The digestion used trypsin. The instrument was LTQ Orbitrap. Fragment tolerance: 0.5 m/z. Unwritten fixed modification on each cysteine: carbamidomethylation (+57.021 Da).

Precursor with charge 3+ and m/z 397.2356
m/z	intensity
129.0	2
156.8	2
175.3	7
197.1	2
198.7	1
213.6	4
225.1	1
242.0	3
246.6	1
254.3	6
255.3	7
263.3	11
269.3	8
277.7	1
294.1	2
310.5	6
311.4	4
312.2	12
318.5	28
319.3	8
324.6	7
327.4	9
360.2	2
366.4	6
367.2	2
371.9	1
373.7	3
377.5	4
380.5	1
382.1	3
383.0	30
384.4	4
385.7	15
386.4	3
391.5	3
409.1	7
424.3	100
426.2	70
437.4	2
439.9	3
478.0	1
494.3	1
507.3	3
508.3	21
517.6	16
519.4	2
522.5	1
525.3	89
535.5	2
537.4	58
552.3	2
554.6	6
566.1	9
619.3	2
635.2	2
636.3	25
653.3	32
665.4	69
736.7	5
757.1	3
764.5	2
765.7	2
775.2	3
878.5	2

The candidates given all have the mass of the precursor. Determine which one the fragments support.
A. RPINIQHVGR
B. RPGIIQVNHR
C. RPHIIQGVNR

Answer: B
Per candidate, the matched b and y ions number 5 for A, 21 for B and 6 for C.

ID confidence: 0.99
Peak assignments:
- b4, 424.3
- y4, 525.3
- y3, 426.2
- b6, 665.4
- b5, 537.4
- y5, 653.3
- b7^2+, 383.0
- y5-NH3, 636.3
- b9^2+ or y4-NH3, 508.3
- y9^2+, 517.6
- y2, 312.2
- y4^2+, 263.3
- y5^2+, 327.4
- b5^2+, 269.3
- b2, 254.3
- y3^2+, 213.6
- b8^2+, 439.9
- y4-H2O, 507.3
- b5-H2O, 519.4
- b7, 764.5
- b8, 878.5